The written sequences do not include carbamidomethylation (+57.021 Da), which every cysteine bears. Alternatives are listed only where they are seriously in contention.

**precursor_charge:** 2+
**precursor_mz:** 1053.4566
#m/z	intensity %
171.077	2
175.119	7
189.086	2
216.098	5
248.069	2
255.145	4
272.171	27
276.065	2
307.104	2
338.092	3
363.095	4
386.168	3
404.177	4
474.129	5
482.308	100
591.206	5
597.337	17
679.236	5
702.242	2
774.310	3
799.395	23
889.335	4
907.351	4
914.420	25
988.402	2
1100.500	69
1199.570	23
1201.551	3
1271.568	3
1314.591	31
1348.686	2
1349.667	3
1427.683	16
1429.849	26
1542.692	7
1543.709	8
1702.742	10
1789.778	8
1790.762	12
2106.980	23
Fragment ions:
175.119: y1
272.171: y2
482.308: y4
597.337: y5
799.395: y7
914.420: y8
1100.500: y9
1199.570: y10
1314.591: y11
1427.683: y12
1542.692: y13
1702.742: y14
1789.778: y15
189.086: b2
404.177: b4
679.236: b6
907.351: b8
255.145: y2-NH3
171.077: b2-H2O
386.168: b4-H2O
774.310: b7-H2O
889.335: b8-H2O
988.402: b9-H2O
216.098: internal-SQ
248.069: internal-SC
276.065: internal-CD
363.095: internal-SCD
Shortlist:
1) TSQSCDLDVWDSDDPIPR [firm]
Mods: only the fixed ones | Calculated mass: 2104.9008 Da | Error: -1.0 ppm | Intensity explained: 81% | Bonds covered: 14 of 17 | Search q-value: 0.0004 | Observed mass: 2104.899 Da

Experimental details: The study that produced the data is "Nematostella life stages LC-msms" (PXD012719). Taxonomy: Nematostella vectensis. Digestion enzyme: trypsin. MS/MS acquired on Q Exactive. Peaks come from MaxQuant's processed lists, in which most multiply charged fragments are given as 1+.